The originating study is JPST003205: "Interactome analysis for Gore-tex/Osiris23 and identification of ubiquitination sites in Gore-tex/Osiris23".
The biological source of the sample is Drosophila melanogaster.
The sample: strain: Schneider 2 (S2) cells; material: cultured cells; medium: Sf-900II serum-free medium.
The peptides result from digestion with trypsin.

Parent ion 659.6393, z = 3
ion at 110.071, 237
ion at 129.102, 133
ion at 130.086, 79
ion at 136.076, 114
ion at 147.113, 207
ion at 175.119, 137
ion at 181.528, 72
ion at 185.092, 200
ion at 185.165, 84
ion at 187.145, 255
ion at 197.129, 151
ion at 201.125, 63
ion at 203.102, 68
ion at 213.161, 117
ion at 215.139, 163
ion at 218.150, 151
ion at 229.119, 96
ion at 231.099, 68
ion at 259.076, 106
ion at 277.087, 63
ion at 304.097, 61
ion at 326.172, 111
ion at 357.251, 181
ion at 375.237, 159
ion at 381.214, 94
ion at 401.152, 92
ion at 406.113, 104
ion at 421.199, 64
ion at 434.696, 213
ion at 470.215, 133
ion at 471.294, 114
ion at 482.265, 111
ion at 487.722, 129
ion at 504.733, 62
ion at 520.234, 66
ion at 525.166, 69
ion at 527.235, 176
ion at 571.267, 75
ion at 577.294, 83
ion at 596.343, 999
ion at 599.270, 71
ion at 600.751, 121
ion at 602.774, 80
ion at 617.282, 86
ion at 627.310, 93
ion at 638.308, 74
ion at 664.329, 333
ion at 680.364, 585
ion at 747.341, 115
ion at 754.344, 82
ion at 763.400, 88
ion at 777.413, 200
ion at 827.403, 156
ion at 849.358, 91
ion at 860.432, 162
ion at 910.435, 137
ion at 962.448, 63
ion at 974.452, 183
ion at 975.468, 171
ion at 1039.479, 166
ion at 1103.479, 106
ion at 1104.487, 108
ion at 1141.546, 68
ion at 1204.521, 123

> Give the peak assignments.
175.119,y1 +R
375.237,y3 +IS
577.294,y5 +SD
664.329,y6 +S
777.413,y7 +L
185.092,b2 +[Acetyl]-AA
617.282,b6
754.344,b7 +H
434.696,b8++ +N
470.215,b9++ +A
527.235,b10++ +N
600.751,b11++ +M[Oxidation]
599.270,b6-H2O
638.308,parent-CH4SO+++
110.071,imm H

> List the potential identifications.
[Acetyl]-AAAHSHHNANM[Oxidation]LSSDISR
Conf.: very strong
Not ruled out: -
Likely interfering peptide: ITEM[Oxidation]M[Oxidation]PTTYAK, charge 2, m/z 659.31; its peaks: y1 147.113, b2 215.139, y2 218.150, y3 381.214, y4 482.265, y6 680.364, y7 827.403, y9 1103.479, y10 1204.521